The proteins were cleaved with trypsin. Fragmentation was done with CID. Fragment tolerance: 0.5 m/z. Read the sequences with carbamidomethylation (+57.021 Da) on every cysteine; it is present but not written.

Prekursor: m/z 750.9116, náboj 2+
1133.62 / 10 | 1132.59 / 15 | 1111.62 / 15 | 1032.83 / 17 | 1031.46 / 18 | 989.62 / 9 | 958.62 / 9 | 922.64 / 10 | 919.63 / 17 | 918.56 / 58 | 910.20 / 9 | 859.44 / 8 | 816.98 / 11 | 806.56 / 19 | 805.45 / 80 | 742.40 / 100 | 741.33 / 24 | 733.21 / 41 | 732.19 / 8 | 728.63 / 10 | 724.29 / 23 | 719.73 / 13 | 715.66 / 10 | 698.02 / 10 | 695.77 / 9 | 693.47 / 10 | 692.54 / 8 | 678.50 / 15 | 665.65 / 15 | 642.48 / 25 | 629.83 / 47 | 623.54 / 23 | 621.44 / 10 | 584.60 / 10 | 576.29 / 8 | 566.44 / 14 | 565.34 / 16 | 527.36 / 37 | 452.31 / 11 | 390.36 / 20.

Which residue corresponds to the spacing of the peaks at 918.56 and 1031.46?
A difference of 112.90 is observed; it matches leucine or isoleucine (L/I), residue mass 113.08.

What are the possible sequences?
VGVITILYDHSQR, confident, 99%

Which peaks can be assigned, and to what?
y3 390.36
y4 527.36
y5 642.48
y6 805.45
y7 918.56
y8 1031.46
y9 1132.59
y10++ 623.54
b8 859.44
b10 1111.62
b5-H2O 452.31
b6-H2O 565.34
b7-H2O 678.50
parent-H2O++ 742.40
y6 isotope 806.56
y7 isotope 919.63
y9 isotope 1133.62